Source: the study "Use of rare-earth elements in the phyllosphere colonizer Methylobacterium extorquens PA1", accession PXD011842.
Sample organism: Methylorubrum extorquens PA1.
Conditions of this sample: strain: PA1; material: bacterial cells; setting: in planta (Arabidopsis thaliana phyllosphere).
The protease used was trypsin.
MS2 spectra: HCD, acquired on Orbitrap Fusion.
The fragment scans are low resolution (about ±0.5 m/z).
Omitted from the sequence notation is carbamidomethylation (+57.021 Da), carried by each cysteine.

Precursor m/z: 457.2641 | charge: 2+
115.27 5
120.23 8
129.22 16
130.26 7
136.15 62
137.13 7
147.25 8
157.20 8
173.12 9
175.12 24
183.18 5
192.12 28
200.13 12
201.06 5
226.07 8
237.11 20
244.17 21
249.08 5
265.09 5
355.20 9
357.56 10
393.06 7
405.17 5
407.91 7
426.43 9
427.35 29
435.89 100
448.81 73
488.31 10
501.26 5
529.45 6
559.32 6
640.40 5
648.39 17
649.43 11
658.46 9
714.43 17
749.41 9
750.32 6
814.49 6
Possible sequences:
1. (carb)-RPEITVR (prob. 80%)
2. anything else (prob. 20%)
Observed mass: 912.514 Da
Fragment annotation: y1-18 157.20 | y1 175.12 | b1 200.13 | y4 488.31 | b5 640.40 | y6 714.43